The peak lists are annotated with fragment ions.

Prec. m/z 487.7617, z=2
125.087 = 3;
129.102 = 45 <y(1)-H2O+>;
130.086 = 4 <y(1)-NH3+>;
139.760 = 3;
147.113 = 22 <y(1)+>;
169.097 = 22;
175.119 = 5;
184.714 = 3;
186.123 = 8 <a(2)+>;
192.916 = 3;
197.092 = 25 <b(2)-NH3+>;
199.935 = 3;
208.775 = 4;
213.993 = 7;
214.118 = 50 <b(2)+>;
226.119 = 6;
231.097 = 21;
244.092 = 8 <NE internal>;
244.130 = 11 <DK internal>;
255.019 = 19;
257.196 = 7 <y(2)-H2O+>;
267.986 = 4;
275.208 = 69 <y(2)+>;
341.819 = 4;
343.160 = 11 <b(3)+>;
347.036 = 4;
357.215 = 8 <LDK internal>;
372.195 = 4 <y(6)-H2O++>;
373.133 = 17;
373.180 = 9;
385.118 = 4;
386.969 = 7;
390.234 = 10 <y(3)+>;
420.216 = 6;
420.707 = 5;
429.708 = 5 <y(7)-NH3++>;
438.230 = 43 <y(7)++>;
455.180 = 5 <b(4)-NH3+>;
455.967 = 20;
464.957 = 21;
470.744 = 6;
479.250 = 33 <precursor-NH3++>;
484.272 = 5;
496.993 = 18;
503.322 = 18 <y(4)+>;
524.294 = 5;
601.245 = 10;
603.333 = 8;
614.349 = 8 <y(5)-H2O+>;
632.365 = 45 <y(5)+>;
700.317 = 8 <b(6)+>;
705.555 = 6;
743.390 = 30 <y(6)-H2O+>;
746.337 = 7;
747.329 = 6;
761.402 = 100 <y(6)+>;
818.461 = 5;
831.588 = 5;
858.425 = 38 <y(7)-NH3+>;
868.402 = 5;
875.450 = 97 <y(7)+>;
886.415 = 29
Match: VNEELDKK (confident, 99%)
Formula: C41H71N11O16 | Mass error: +0.8 ppm | Protein: Platelet-activating factor acetylhydrolase IB subunit beta (PAFAH1B1, P43034) | Position in protein: 39-46 | Species: Homo sapiens

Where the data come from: Sample species: Homo sapiens. Tandem mass spectra were obtained by HCD.